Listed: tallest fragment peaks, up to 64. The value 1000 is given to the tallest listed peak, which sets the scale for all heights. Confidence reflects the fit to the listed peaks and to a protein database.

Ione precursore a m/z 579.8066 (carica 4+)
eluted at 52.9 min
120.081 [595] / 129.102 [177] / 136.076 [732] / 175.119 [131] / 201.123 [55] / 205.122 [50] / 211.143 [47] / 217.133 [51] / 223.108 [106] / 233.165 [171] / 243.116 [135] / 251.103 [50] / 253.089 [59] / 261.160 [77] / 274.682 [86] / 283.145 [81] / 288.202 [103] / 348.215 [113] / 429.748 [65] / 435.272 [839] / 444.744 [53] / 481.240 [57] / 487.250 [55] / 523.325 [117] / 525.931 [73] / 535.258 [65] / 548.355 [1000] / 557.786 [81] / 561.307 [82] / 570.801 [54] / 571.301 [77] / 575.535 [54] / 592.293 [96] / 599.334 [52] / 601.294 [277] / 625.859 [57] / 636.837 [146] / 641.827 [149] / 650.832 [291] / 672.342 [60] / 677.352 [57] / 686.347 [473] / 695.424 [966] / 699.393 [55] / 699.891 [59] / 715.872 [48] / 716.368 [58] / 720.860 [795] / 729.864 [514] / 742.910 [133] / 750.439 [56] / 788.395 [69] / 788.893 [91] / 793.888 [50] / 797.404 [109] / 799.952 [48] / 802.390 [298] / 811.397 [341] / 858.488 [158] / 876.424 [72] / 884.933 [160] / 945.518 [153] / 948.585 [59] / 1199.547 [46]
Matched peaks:
m/z 175.12: y1+ +R
m/z 288.20: y2+ +L
m/z 435.27: y3+ +F
m/z 548.36: y4+ +I
m/z 274.68: y4++
m/z 695.42: y5+ +F
m/z 348.22: y5++
m/z 858.49: y6+ +Y
m/z 429.75: y6++
m/z 945.52: y7+ +S
m/z 601.29: b11++
m/z 650.83: b12++ +V
m/z 686.35: b13++ +A
m/z 729.86: b14++ +S
m/z 811.40: b15++ +Y
m/z 884.93: b16++ +F
m/z 636.84: y11-NH3++
m/z 592.29: b11-H2O++
m/z 641.83: b12-H2O++
m/z 720.86: b14-H2O++
m/z 802.39: b15-H2O++
m/z 876.42: b16-NH3++
m/z 223.11: SY-CO internal
m/z 233.17: FI-CO internal
m/z 251.10: SY internal
m/z 261.16: FI internal
m/z 120.08: Imm-F
m/z 136.08: Imm-Y
Sequences that fit: {"IKDIESHFGSSVASYFIFLR": "99%"}
Modified residues: none
Molecular formula: C109H162N26O30
Precursor neutral mass: 2315.197 Da

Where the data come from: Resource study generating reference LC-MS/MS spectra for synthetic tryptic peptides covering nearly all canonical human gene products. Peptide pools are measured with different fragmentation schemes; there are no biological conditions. The sample: run type: standard. How were the ions fragmented? By HCD. These are synthetic peptides, not a digest.